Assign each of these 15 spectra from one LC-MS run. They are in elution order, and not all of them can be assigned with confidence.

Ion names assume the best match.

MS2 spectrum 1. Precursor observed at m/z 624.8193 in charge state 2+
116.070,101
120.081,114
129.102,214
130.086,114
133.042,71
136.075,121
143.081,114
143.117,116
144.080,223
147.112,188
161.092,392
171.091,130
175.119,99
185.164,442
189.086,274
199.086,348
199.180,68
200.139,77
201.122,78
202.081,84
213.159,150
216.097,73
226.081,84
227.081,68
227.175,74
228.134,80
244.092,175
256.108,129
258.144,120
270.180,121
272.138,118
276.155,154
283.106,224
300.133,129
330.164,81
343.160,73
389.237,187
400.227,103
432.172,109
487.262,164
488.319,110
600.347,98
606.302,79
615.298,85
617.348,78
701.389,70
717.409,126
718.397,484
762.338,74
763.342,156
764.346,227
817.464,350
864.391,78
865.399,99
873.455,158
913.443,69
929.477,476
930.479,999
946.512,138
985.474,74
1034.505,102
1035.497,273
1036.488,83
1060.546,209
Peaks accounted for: {"y(6)": 718.40, "y(8)-NH3": 929.48, "a(2)": 161.09, "y(7)": 817.46, "b(2)": 189.09, "y(1)-H2O": 129.10, "y(9)": 1060.55, "y(1)": 147.11, "y(3)": 389.24, "y(2)": 276.16, "y(8)": 946.51, "y(2)-H2O": 258.14, "y(1)-NH3": 130.09, "b(4)": 432.17, "y(7)-H2O++": 400.23, "internal EVT": 330.16, "y(5)": 617.35, "internal NEV": 343.16}
Interpretation: TSNEVTQ[Deamidated]VIEK [firm, 98%]
Mods: deamidation on Q7
Monoisotopic mass: 1247.6245 Da
Error: -0.4 ppm
Matched intensity: 36%
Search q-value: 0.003
Protein: Proliferation-associated protein A (prlA, Q1ZXG4)
Position in protein: 168-178

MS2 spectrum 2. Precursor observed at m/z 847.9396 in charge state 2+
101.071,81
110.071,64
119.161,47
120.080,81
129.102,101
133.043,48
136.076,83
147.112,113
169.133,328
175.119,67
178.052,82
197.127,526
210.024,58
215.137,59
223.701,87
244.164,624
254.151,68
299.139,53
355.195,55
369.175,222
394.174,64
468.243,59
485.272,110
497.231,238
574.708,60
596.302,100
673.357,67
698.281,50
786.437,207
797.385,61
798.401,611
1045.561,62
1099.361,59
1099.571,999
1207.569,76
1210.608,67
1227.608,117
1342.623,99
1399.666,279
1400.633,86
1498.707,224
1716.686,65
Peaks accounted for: {"y(9)": 1099.57, "y(14)++": 798.40, "b(2)": 197.13, "a(2)": 169.13, "y(12)": 1399.67, "internal PVGDQ": 497.23, "internal PVGD": 369.18, "y(6)": 786.44, "b(6)": 596.30, "Imm-Q": 101.07, "internal PVG": 254.15, "y(1)": 175.12, "y(10)-NH3": 1210.61, "y(5)": 673.36, "b(5)": 468.24}
Interpretation: VPVGDQPTDIEQQIR [firm, 99%]
Mods: none
Monoisotopic mass: 1693.8635 Da
Error: +0.7 ppm
Matched intensity: 59%
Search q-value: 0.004
Protein: Dynamin-A (dymA, Q94464)
Position in protein: 145-159

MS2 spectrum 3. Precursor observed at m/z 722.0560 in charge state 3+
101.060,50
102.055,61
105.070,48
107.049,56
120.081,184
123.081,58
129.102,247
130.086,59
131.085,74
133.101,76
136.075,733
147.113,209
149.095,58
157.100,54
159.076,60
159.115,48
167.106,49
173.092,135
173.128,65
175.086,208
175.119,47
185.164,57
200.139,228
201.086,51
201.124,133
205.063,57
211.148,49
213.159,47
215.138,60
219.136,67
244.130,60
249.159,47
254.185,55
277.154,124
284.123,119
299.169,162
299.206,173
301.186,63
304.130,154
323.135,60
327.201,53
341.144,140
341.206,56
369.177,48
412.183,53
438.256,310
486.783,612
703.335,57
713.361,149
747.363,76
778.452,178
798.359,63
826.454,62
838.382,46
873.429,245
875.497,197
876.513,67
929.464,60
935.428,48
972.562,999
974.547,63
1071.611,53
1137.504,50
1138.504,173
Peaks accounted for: {"y(10)": 972.56, "Imm-Y": 136.08, "y(10)++": 486.78, "y(9)++": 438.26, "y(1)-H2O": 129.10, "y(1)": 147.11, "y(9)": 875.50, "y(8)": 778.45, "b(4)-H2O": 341.14, "a(2)": 173.09, "internal TV": 201.12, "internal IY": 277.15, "b(3)-H2O": 284.12, "internal TV-CO": 173.13, "b(9)-H2O": 798.36, "a(1)": 102.06, "internal TG": 159.08, "b(10)": 929.46, "y(1)-NH3": 130.09, "internal VI-CO": 185.16, "y(7)++": 341.21, "y(11)": 1071.61, "internal AAAI": 327.20, "b(5)-H2O": 412.18, "b(2)": 201.09, "internal VI": 213.16, "internal IY-CO": 249.16}
Interpretation: EATGAN[Deamidated]ATVIYVPPPHAAAAIK as its M+1 isotope [good, 85%]; or anything else [speculative, 15%]
Mods: deamidation on N6
Monoisotopic mass: 2162.1372 Da
Matched intensity: 60%
Protein: Succinate--CoA ligase [ADP/GDP-forming] subunit alpha, mitochondrial (scsA, P36967)
Position in protein: 81-102

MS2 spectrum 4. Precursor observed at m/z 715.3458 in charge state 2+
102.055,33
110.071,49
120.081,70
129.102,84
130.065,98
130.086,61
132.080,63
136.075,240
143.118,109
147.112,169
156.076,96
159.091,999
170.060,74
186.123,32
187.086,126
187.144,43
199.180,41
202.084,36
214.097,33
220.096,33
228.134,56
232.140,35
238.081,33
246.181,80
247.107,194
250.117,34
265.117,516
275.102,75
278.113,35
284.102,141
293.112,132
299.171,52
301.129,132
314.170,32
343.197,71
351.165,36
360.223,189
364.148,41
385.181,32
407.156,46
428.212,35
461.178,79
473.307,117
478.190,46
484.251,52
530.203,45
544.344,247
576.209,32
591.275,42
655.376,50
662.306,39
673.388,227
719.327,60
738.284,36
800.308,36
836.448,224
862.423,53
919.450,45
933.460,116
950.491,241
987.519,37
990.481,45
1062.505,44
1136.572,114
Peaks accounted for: {"Imm-W": 159.09, "a(2)": 265.12, "y(5)": 544.34, "y(8)": 950.49, "Imm-Y": 136.08, "y(6)": 673.39, "y(7)": 836.45, "y(3)": 360.22, "y(1)": 147.11, "b(2)": 293.11, "internal WN": 301.13, "y(4)": 473.31, "y(8)-NH3": 933.46, "y(9)": 1136.57, "y(1)-H2O": 129.10, "y(2)": 246.18, "b(3)-H2O": 461.18, "b(2)-H2O": 275.10, "y(3)-NH3": 343.20, "y(1)-NH3": 130.09, "internal LN": 228.13, "internal ALN": 299.17, "y(6)-H2O": 655.38, "internal NYE": 407.16, "internal NYEA": 478.19, "internal YEA": 364.15, "b(5)-H2O": 738.28, "internal NY": 278.11, "internal EALN": 428.21, "internal NY-CO": 250.12, "a(1)": 102.06, "b(4)-NH3": 576.21, "internal EAL": 314.17}
Interpretation: EYWNYEALNVK as its M+1 isotope [firm, 99%]
Mods: none
Monoisotopic mass: 1427.6721 Da
Matched intensity: 71%
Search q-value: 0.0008
Protein: Casein kinase II subunit alpha (casK, Q02720)
Position in protein: 30-40

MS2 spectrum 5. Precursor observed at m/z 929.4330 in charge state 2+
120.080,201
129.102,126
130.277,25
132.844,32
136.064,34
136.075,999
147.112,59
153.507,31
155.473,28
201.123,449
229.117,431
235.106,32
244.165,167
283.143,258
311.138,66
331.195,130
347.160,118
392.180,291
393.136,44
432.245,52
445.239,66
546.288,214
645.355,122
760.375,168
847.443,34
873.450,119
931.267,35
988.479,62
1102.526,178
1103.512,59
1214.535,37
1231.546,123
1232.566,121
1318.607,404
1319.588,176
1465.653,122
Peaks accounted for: {"Imm-Y": 136.08, "a(2)": 201.12, "b(2)": 229.12, "y(12)": 1318.61, "b(3)": 392.18, "internal YF-CO": 283.14, "y(5)": 546.29, "Imm-F": 120.08, "y(10)": 1102.53, "y(7)": 760.38, "y(2)": 244.17, "y(3)": 331.20, "y(1)-H2O": 129.10, "y(6)": 645.36, "internal YF": 311.14, "y(4)": 445.24, "y(1)": 147.11, "internal FS": 235.11}
Interpretation: DIYFSENDLDVTNSPK as its M+1 isotope [firm, 99%]
Mods: none
Monoisotopic mass: 1855.8476 Da
Matched intensity: 78%
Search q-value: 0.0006
Protein: EGF-like domain-containing protein (DDB_G0279485, Q54WR3)
Position in protein: 572-587

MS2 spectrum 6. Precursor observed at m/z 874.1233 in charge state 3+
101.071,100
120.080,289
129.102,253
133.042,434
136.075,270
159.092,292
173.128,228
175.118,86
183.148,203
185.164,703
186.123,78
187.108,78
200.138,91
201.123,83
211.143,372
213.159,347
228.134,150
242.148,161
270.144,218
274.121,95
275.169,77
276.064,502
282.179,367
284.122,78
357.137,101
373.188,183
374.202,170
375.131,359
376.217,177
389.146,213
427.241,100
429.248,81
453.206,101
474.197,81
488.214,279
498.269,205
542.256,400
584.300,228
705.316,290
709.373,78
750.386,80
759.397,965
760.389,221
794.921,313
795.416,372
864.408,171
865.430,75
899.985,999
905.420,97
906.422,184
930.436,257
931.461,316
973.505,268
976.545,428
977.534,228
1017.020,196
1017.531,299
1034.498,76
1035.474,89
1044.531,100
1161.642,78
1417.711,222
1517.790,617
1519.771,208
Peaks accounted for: {"y(17)++": 899.99, "y(14)++": 759.40, "a(2)": 185.16, "y(14)": 1517.79, "internal C[Carbamidomethyl]D": 276.06, "Imm-C(cam)": 133.04, "y(8)": 976.55, "internal PGSDGK": 542.26, "internal PL": 211.14, "y(15)++ 13C": 795.42, "internal PLA": 282.18, "internal C[Carbamidomethyl]DV": 375.13, "b(2)": 213.16, "y(15)++": 794.92, "y(19)++ 13C": 1017.53, "Imm-F": 120.08, "b(4)": 488.21, "Imm-Y": 136.08, "y(18)++": 973.51, "y(1)-H2O": 129.10, "internal VT-CO": 173.13, "internal LC[Carbamidomethyl]D": 389.15, "internal PL-CO": 183.15, "y(19)++": 1017.02, "b(3)": 373.19, "y(3)": 376.22, "internal PIY": 374.20, "internal QV": 228.13, "internal PGSD": 357.14, "Imm-Q": 101.07, "internal LC[Carbamidomethyl]": 274.12, "internal QV-CO": 200.14, "internal VT": 201.12, "internal FPLA": 429.25, "y(14)-H2O++": 750.39, "y(10)": 1161.64, "internal GK": 186.12, "internal VS": 187.11, "y(2)": 275.17}
Interpretation: VLC[Carbamidomethyl]DVSFPLAPGSDGKPIYQVTQK as its M+1 isotope [firm, 99%]
Mods: carbamidomethylation on C3
Monoisotopic mass: 2618.3414 Da
Matched intensity: 73%
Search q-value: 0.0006
Protein: Uncharacterized transmembrane protein DDB_G0281067 (DDB_G0281067, Q54UI0)
Position in protein: 228-251

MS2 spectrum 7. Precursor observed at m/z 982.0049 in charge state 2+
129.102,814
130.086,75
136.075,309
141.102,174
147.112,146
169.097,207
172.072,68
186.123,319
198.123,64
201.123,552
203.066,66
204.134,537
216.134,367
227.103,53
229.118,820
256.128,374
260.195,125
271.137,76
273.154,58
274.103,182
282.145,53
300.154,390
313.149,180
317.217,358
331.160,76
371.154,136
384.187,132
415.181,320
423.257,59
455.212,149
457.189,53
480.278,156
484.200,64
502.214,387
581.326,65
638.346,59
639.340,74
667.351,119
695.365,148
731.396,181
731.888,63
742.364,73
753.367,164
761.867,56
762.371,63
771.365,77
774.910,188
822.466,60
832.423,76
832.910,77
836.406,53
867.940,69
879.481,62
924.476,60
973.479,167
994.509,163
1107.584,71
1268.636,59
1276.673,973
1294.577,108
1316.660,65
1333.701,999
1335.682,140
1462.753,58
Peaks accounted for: no assignments
Interpretation: not identified

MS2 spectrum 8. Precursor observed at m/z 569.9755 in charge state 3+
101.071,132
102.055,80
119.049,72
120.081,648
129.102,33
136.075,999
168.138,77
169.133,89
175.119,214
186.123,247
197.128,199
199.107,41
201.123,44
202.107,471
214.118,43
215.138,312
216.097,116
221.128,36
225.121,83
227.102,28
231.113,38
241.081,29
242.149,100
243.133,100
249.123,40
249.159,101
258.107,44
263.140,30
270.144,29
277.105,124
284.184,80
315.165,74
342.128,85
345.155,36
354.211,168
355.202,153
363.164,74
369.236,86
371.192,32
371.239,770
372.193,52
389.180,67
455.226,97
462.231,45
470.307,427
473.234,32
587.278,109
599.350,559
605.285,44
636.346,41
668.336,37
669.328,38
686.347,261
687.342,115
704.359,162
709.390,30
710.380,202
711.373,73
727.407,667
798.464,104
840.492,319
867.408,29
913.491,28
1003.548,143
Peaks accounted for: {"Imm-Y": 136.08, "y(3)": 371.24, "y(6)": 727.41, "Imm-F": 120.08, "y(5)": 599.35, "y(4)": 470.31, "y(7)": 840.49, "a(2)": 215.14, "b(6)-H2O": 686.35, "y(3)++": 186.12, "y(1)": 175.12, "y(6)-NH3": 710.38, "internal VP": 197.13, "y(3)-NH3": 354.21, "b(6)": 704.36, "y(6)-H2O++": 355.20, "y(8)": 1003.55, "Imm-Q": 101.07, "internal TN": 216.10, "b(5)-H2O": 587.28, "internal LQ": 242.15, "b(2)": 243.13, "internal VP-CO": 169.13, "b(2)-H2O": 225.12, "a(1)": 102.06, "internal FTN": 363.16, "internal TNV": 315.17, "b(3)-H2O": 372.19, "internal FTNV": 462.23, "internal QE": 258.11, "b(5)": 605.29, "internal NV": 214.12, "internal FT": 249.12, "internal FT-H2O": 231.11, "internal FTN-H2O": 345.16, "internal FT-CO": 221.13, "b(4)-H2O": 473.23, "internal LQE": 371.19, "internal VY": 263.14, "y(6)-H2O": 709.39}
Interpretation: ELFTNVYLQEVPVR as its M+1 isotope [firm, 99%]
Mods: none
Monoisotopic mass: 1705.9039 Da
Matched intensity: 80%
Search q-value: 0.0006
Protein: Pyruvate dehydrogenase E1 component subunit alpha, mitochondrial (pdhA, Q54C70)
Position in protein: 354-367

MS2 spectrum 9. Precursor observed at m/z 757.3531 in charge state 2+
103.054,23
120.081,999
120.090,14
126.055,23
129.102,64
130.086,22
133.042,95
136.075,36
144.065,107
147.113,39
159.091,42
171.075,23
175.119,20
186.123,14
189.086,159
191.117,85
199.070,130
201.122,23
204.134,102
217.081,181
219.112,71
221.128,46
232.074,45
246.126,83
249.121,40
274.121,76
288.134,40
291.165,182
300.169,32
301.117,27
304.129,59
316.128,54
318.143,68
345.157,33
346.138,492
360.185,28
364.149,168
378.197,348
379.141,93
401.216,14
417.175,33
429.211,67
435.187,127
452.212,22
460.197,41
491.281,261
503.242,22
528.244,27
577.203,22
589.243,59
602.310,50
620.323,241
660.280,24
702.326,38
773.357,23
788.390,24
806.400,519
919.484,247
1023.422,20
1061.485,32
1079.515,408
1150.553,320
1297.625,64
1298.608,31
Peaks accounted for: {"Imm-F": 120.08, "y(7)": 806.40, "b(3)-H2O": 346.14, "y(9)": 1079.52, "y(4)": 378.20, "y(10)": 1150.55, "y(5)": 491.28, "y(8)": 919.48, "y(6)": 620.32, "y(3)": 291.17, "b(2)": 217.08, "b(3)": 364.15, "a(2)": 189.09, "b(2)-H2O": 199.07, "b(4)": 435.19, "y(2)": 204.13, "Imm-C(cam)": 133.04, "internal FAC[Carbamidomethyl]": 379.14, "internal FA-CO": 191.12, "internal C[Carbamidomethyl]L-CO": 246.13, "internal C[Carbamidomethyl]L": 274.12, "internal FA": 219.11, "internal LWE": 429.21, "y(1)-H2O": 129.10, "y(11)": 1297.63, "internal C[Carbamidomethyl]LWE": 589.24, "internal WE": 316.13, "y(6)-H2O": 602.31, "internal TF-CO": 221.13, "internal AC[Carbamidomethyl]": 232.07, "Imm-W": 159.09, "internal C[Carbamidomethyl]LW": 460.20, "internal TF": 249.12, "internal WE-CO": 288.13, "y(1)": 147.11, "internal AC[Carbamidomethyl]L": 345.16, "b(4)-H2O": 417.18, "internal LW": 300.17, "y(4)-H2O": 360.19, "y(7)-H2O": 788.39, "internal LS": 201.12, "y(1)-NH3": 130.09, "b(5)-H2O": 577.20, "b(8)": 1023.42, "y(2)-H2O": 186.12}
Interpretation: DTFAC[Carbamidomethyl]LWELSSGK [firm, 99%]
Mods: carbamidomethylation on C5
Monoisotopic mass: 1512.6919 Da
Error: -0.2 ppm
Matched intensity: 91%
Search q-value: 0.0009
Protein: Small ribosomal subunit protein RACK1 (gpbB, P46800)
Position in protein: 219-231

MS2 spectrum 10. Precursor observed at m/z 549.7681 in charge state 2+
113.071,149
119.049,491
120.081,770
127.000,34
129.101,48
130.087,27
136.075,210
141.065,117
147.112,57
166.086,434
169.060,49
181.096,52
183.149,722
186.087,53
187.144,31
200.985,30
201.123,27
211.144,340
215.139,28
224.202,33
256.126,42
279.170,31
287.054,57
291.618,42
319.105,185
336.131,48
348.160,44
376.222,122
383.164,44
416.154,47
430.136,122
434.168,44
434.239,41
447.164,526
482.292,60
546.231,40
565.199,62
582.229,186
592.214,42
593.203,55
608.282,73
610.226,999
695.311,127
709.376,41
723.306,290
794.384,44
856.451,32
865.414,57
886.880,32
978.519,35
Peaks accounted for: {"b(4)": 610.23, "Imm-F": 120.08, "internal IP-CO": 183.15, "b(3)": 447.16, "y(1)": 166.09, "internal IP": 211.14, "b(5)": 723.31, "Imm-Y": 136.08, "a(4)": 582.23, "b(2)": 319.11, "a(5)": 695.31, "y(3)": 376.22, "b(3)-NH3": 430.14, "b(4)-NH3": 593.20, "b(3)-CH4SO": 383.16, "b(4)-H2O": 592.21, "b(4)-CH4SO": 546.23, "y(2)": 279.17}
Interpretation: [Carbamidomethyl]-M[Oxidation]NQYIPIF [fair, 65%]; or anything else [speculative, 35%]

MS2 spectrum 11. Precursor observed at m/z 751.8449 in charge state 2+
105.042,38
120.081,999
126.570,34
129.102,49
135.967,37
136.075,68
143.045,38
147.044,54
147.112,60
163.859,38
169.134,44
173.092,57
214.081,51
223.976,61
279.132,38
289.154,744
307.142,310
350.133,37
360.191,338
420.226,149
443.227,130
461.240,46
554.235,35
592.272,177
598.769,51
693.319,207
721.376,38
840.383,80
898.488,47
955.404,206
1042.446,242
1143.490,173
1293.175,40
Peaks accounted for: {"Imm-F": 120.08, "b(2)": 289.15, "b(3)": 360.19, "y(2)": 307.14, "y(9)": 1042.45, "y(6)": 693.32, "y(8)": 955.40, "y(5)": 592.27, "y(10)": 1143.49, "y(3)": 420.23, "b(4)-H2O": 443.23, "y(7)": 840.38, "y(1)": 147.11, "internal AT": 173.09, "y(11)-H2O++": 598.77, "y(1)-H2O": 129.10, "b(4)": 461.24, "internal SDF": 350.13}
Interpretation: [Formyl]-LFATSDFTGDLC[Carbamidomethyl]K [good, 85%]; or anything else [speculative, 15%]
Mods: formylation on the N-terminus and carbamidomethylation on C12
Monoisotopic mass: 1501.6759 Da
Error: -0.4 ppm
Matched intensity: 86%
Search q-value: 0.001
Protein: Major vault protein beta (mvpB, P54659)
Position in protein: 558-570

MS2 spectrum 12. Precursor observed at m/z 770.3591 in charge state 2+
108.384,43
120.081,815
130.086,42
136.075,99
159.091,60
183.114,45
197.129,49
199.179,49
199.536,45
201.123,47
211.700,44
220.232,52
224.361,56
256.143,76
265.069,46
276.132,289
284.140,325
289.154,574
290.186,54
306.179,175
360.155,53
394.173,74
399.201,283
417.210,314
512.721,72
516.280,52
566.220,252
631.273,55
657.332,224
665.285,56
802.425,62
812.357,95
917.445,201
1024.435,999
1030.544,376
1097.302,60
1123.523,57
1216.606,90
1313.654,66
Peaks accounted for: {"y(9)": 1024.44, "Imm-F": 120.08, "b(2)": 289.15, "b(3)": 417.21, "internal FQ": 276.13, "b(3)-H2O": 399.20, "y(5)": 566.22, "y(7)": 812.36, "y(3)": 394.17, "y(9)++": 512.72, "y(6)": 665.29, "internal PDFVGD": 631.27, "internal PDF": 360.16, "b(4)": 516.28, "internal VP": 197.13, "y(1)-NH3": 130.09}
Interpretation: [Formyl]-IFQVPDFVGDSC[Carbamidomethyl]K [fair, 75%]; or anything else [speculative, 25%]

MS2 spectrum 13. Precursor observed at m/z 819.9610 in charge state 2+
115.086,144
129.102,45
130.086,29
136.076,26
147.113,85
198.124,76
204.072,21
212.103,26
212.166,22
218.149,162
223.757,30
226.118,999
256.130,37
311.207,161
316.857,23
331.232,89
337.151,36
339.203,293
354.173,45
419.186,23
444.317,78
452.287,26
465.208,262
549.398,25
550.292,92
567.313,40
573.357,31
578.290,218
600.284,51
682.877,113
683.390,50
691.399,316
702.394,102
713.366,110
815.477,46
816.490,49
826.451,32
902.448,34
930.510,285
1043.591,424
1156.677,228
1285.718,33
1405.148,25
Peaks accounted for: {"internal QP": 226.12, "y(9)": 1043.59, "y(12)++": 691.40, "internal PQI": 339.20, "y(8)": 930.51, "b(4)-NH3": 465.21, "y(10)": 1156.68, "b(5)-NH3": 578.29, "y(2)": 218.15, "y(12)-NH3++": 682.88, "y(6)": 702.39, "y(3)": 331.23, "y(1)": 147.11, "y(4)": 444.32, "internal QP-CO": 198.12, "y(7)": 815.48, "y(1)-H2O": 129.10, "b(3)": 354.17, "internal PQILD": 567.31, "b(3)-NH3": 337.15, "y(5)": 573.36, "y(1)-NH3": 130.09, "internal PQIL": 452.29}
Interpretation: QQPQILDIEELIAK as its M+1 isotope [firm, 99%]
Mods: none
Monoisotopic mass: 1636.9036 Da
Matched intensity: 80%
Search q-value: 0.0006
Protein: Sucraseferredoxin-like family protein (DDB_G0270420, Q55BP2)
Position in protein: 73-86

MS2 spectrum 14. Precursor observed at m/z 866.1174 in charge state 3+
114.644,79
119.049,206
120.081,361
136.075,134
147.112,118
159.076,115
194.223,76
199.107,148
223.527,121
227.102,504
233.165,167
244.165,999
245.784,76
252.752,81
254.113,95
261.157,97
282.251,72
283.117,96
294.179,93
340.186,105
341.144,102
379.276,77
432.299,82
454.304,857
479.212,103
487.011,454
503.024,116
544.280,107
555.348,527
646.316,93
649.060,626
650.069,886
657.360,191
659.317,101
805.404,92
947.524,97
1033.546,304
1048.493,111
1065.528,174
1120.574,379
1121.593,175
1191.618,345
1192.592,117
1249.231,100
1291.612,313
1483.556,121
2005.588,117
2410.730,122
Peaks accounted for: {"y(2)": 244.17, "y(4)": 454.30, "y(5)": 555.35, "internal PE": 227.10, "y(10)": 1120.57, "Imm-F": 120.08, "y(11)": 1191.62, "b(11)": 1291.61, "y(9)": 1033.55, "b(6)": 657.36, "b(9)": 1065.53, "a(2)": 233.17, "internal TP": 199.11, "Imm-Y": 136.08, "y(1)": 147.11, "internal AS": 159.08, "b(9)-NH3": 1048.49, "b(5)": 544.28, "internal PEL": 340.19, "internal SDYL": 479.21, "internal NPE": 341.14, "b(2)": 261.16}
Interpretation: FLGPELFFNPEIASSDYLTPLPK as its M+1 isotope [firm, 99%]
Mods: none
Monoisotopic mass: 2594.3308 Da
Matched intensity: 59%
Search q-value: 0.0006
Protein: Actin-related protein 3 (arpC, P42528)
Position in protein: 276-298

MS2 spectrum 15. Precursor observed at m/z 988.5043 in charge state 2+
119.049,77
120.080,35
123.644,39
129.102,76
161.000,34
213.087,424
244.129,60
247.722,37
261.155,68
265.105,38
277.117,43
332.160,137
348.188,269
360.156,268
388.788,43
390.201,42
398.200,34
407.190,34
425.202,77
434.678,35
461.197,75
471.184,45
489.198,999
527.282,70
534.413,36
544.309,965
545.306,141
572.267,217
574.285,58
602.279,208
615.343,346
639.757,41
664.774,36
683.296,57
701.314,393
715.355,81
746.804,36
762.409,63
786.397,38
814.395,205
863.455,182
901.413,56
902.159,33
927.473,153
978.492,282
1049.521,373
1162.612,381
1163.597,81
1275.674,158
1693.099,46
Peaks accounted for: {"internal PDFE": 489.20, "y(5)": 544.31, "internal PD": 213.09, "b(6)": 701.31, "y(11)": 1162.61, "y(10)": 1049.52, "y(6)": 615.34, "y(9)": 978.49, "y(3)": 348.19, "internal PDF": 360.16, "b(5)": 572.27, "internal PDFEI": 602.28, "b(7)": 814.40, "y(8)": 863.46, "y(12)": 1275.67, "b(8)": 927.47, "b(4)": 425.20, "y(1)-H2O": 129.10, "y(5)-NH3": 527.28, "y(2)": 261.16, "y(7)": 762.41, "y(2)-NH3": 244.13, "b(6)-H2O": 683.30, "internal FE": 277.12, "internal FEI": 390.20, "a(7)": 786.40, "Imm-F": 120.08, "internal PVSN": 398.20, "b(4)-H2O": 407.19}
Interpretation: [Formyl]-LAPDFEILADTFAPVSNK [good, 85%]; or anything else [speculative, 15%]
Mods: formylation on the N-terminus
Monoisotopic mass: 1974.9939 Da
Error: +0.1 ppm
Matched intensity: 84%
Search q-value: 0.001
Protein: Protein disulfide-isomerase 1 (pdi1, Q86IA3)
Position in protein: 57-74

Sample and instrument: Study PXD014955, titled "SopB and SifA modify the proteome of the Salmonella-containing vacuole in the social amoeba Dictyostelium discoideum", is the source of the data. The study covers Dictyostelium discoideum and Salmonella enterica subsp. enterica serovar Typhimurium str. 14028S. Conditions of this sample: fraction: gel slice 7. Proteolytic enzyme: trypsin. The instrument was Q Exactive, and the fragmentation method was HCD.